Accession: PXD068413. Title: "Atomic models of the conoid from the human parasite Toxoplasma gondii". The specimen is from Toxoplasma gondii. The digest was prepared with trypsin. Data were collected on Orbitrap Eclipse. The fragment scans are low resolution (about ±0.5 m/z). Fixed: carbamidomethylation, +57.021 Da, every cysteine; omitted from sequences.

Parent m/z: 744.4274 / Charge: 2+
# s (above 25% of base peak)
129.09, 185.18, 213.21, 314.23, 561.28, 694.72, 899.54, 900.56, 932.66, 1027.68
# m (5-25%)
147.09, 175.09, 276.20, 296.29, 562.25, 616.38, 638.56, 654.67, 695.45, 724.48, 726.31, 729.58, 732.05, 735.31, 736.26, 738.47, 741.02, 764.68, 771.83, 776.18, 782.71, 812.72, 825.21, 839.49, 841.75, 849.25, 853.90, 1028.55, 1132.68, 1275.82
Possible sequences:
1. VITFKPLQPTSEK (high, 99%)
Calculated monoisotopic mass: 1486.8395 Da; Error: +0.5 ppm; Bond coverage: 7 of 12; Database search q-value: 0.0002; Protein match: PH domain-containing protein (TGME49_202120, S8GEJ5); Residues: 1213-1225; Order not fixed by the main ion series: V1-I2, P6-Q8, P9-S11
Interpreted peaks: [(899.54, "y8"), (129.09, "y1-H2O"), (900.56, "y8 isotope"), (185.18, "a2"), (561.28, "y5"), (314.23, "b3"), (213.21, "b2"), (1027.68, "y9"), (1275.82, "y11"), (1028.55, "y9 isotope"), (296.29, "b3-H2O"), (276.20, "y2"), (735.31, "precursor-H2O++"), (562.25, "y5 isotope"), (638.56, "y11++"), (147.09, "y1")]